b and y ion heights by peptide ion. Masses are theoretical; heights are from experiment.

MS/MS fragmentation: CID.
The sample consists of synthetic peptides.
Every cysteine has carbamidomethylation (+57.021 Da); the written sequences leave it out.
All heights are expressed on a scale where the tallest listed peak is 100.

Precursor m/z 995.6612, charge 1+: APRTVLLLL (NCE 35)
325.198 3 "b3"
426.246 5 "b4"
525.314 5 "b5"
638.398 15 "b6"
751.482 38 "b7"
827.571 74 "y7"
864.567 100 "b8"
924.624 5 "y8"

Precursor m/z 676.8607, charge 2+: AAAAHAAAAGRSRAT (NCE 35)
285.156 15 "b4"
353.685 8 "b9++"
395.220 6 "y8++"
422.215 34 "b5"
434.236 29 "y4"
460.246 3 "b11++"
466.257 10 "y10++"
493.252 52 "b6"
503.762 13 "b12++"
534.786 49 "y11++"
564.289 35 "b7"
570.305 16 "y12++"
581.813 100 "b13++"
617.332 35 "b14++"
635.326 25 "b8"
641.342 16 "y14++"
647.358 24 "y6"
706.363 19 "b9"
718.395 9 "y7"
789.433 14 "y8"
860.470 22 "y9"
919.486 11 "b11"
931.507 14 "y10"
1068.566 6 "y11"

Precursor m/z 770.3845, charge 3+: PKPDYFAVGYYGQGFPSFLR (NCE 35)
226.155 3 "b2"
288.203 3 "y2"
310.182 6 "y5++"
383.716 3 "y6++"
435.271 2 "y3"
438.235 3 "b4"
459.740 2 "b8++"
476.256 2 "y8++"
488.250 1 "b9++"
504.767 2 "y9++"
522.303 6 "y4"
569.782 3 "b10++"
586.298 7 "y10++"
601.298 9 "b5"
619.356 100 "y5"
651.314 5 "b11++"
667.830 4 "y11++"
696.341 9 "y12++"
743.854 20 "b13++"
745.875 7 "y13++"
748.366 10 "b6"
766.425 2 "y6"
781.394 2 "y14++"
819.404 10 "b7"
823.446 59 "y7"
845.899 15 "b15++"
854.928 1 "y15++"
894.425 1 "b16++"
918.472 20 "b8"
936.459 3 "y16++"
937.941 3 "b17++"
951.505 12 "y8"
975.493 7 "b9"
993.973 1 "y17++"
1008.526 42 "y9"
1011.475 3 "b18++"
1042.499 14 "y18++"
1068.017 2 "b19++"
1138.557 15 "b10"
1171.589 12 "y10"
1301.620 8 "b11"
1334.653 1 "y11"
1358.642 3 "b12"
1391.674 6 "y12"
1690.790 1 "b15"

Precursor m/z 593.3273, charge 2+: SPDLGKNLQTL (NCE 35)
185.092 5 "b2"
233.150 45 "y2"
299.663 2 "b6++"
300.119 40 "b3"
356.685 4 "b7++"
361.208 9 "y3"
413.203 42 "b4"
470.225 12 "b5"
474.292 2 "y4"
477.256 21 "b9++"
501.285 7 "y9++"
527.780 85 "b10++"
549.811 13 "y10++"
598.320 7 "b6"
712.362 6 "b7"
716.430 11 "y6"
773.452 87 "y7"
825.446 34 "b8"
886.536 19 "y8"
953.505 100 "b9"
1001.563 13 "y9"
1054.553 5 "b10"

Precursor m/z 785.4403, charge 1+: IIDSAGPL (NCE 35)
227.175 1 "b2"
229.155 10 "y2"
286.176 12 "y3"
342.202 10 "b3"
357.213 8 "y4"
429.234 7 "b4"
444.245 50 "y5"
500.271 48 "b5"
557.293 100 "b6"
559.272 28 "y6"
654.346 16 "b7"
672.356 5 "y7"

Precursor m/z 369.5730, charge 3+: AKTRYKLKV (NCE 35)
118.086 2 "y1"
200.139 6 "b2"
229.148 2 "b4++"
246.181 1 "y2"
310.679 3 "b5++"
325.715 6 "y5++"
359.265 6 "y3"
374.727 1 "b6++"
403.766 2 "y6++"
431.269 6 "b7++"
454.290 100 "y7++"
487.360 4 "y4"
495.316 39 "b8++"
518.337 16 "y8++"
650.424 1 "y5"
748.446 2 "b6"
861.531 3 "b7"

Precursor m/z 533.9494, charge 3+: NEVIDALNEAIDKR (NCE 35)
175.119 1 "y1"
244.093 15 "b2"
303.214 2 "y2"
343.161 15 "b3"
423.227 2 "y7++"
456.245 3 "b4"
479.769 2 "y8++"
515.288 12 "y9++"
572.801 16 "y10++"
629.344 100 "y11++"
678.878 83 "y12++"
713.365 5 "b13++"
743.399 5 "y13++"

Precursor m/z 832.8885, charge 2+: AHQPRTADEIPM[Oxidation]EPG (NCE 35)
302.135 2 "y3"
337.162 5 "b3"
546.223 47 "y5"
560.281 1 "b10++"
590.316 1 "b5"
608.807 2 "b11++"
659.307 5 "y6"
682.325 4 "b12++"
691.363 2 "b6"
728.840 3 "y13++"
746.846 91 "b13++"
762.401 3 "b7"
788.349 6 "y7"
795.372 3 "b14++"
797.370 4 "y14++"
877.427 11 "b8"
1006.470 7 "b9"
1119.554 100 "b10"
1328.615 14 "y12"
1363.642 2 "b12"
1456.674 2 "y13"
1492.685 3 "b13"